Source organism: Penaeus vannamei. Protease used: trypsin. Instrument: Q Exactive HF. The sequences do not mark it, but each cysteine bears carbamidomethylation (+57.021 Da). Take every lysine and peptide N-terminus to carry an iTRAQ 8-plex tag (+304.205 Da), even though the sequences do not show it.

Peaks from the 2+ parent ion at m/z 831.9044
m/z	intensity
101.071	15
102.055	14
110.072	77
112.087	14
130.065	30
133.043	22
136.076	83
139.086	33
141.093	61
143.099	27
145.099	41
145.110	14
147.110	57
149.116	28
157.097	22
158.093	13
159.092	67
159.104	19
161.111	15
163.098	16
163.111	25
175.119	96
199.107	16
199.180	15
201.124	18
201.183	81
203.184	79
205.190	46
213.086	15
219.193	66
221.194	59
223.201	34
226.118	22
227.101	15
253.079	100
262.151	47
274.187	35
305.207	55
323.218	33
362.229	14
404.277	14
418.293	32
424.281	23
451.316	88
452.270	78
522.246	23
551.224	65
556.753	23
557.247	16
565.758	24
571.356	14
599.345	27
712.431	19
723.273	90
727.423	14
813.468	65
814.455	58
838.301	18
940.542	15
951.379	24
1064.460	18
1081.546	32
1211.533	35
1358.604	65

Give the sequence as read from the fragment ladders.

Precursor: m/z 831.9044; charge: 2+; neutral mass: 1661.794 Da.

We read the y series from the C-terminus, starting from water plus a proton (19.018):
y1 175.119: +156.101 = R
y2 262.151: +87.032 = S
y4 551.224: +289.073 = possibly C(+57.02) + E
y6 723.273: +172.049 = possibly D + G
y7 838.301: +115.028 = D
y8 951.379: +113.078 = L/I
y9 1064.460: +113.081 = L/I
y10 1211.533: +147.073 = F
From the last y ion to the whole peptide (MH+): 451.27 = F with the terminal +304.21

Beginning at a proton (1.007), read the b ions from the N-terminus:
b2 599.345: +598.338 = a gap consistent with F + F, after taking off the terminal +304.21
b3 712.431: +113.086 = L/I
b5 940.542: +228.111 = possibly D + L/I, or E + V, or M + P

Reading, N- to C-terminus: FFLLD<gap 172.049><gap 289.073>SR (unresolved stretches are given as masses). L stands for leucine or isoleucine, which have the same mass.

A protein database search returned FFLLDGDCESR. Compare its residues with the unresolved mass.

- GD: calculated 172.048, observed 172.049
- C[+57.0215]E: calculated 289.073, observed 289.073
Total: 1661.803 Da calculated, 1661.794 Da from the precursor.

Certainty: 0.99
Labelled peaks: immonium E 102.055, immonium R-17 112.087, immonium C(cam) 133.043, y1-17 158.093, y1 175.119, y2 262.151, a1 424.281, y4 551.224, a2 571.356, b2 599.345, b3 712.431, y6 723.273, y7 838.301, b5 940.542, y8 951.379, y9 1064.460, y10 1211.533